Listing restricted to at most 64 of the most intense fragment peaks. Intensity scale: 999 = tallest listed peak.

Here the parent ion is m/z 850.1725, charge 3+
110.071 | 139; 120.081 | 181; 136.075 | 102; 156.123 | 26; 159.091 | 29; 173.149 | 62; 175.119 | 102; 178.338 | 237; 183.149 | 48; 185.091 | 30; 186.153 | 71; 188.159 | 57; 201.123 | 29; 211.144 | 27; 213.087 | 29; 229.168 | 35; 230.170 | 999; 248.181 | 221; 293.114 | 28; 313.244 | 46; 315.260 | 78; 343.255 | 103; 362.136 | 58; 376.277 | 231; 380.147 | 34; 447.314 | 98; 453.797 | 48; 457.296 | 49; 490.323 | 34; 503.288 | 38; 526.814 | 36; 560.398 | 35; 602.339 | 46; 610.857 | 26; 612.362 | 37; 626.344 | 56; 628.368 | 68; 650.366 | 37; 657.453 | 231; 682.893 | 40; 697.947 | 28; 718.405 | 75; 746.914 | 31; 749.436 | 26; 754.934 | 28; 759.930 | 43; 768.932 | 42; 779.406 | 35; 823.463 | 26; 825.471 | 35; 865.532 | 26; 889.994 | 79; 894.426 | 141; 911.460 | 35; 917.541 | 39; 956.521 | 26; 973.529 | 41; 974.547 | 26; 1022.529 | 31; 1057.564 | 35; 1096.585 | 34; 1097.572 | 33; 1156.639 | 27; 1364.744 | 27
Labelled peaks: 230.170 [whole tag], 376.277 [y1], 657.453 [y4], 120.081 [Imm-F], 894.426 [b5], 343.255 [b1], 447.314 [y2], 889.994 [b11++], 315.260 [a1], 718.405 [b8++], 626.344 [b6++], 602.339 [int EDK(tmt)], 759.930 [b9-H2O++], 768.932 [b9++], 682.893 [b7++], 503.288 [b2], 779.406 [b4], 825.471 [b10++], 560.398 [y3]
Sequence: (tmt)-IC(cam)FEDK(tmt)IATLEIPLAK(tmt)
ID confidence: 0.99
Also possible: n/a
Chemical formula: C109[13C]12H201N22[15N]3O31S; Backbone bonds with an ion: 14 of 15; Species: Homo sapiens; Residues the ladder does not order: F3-E4

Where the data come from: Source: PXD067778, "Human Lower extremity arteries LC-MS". Organism(s): Homo sapiens. Lower extremity artery tissue from amputations; proteins digested and TMT6-labelled, pooled, analysed by LC-MS/MS on a TripleTOF 5600 with a 95 min gradient, two repeat injections. Protease used: trypsin. Measured on TripleTOF 5600 (HCD).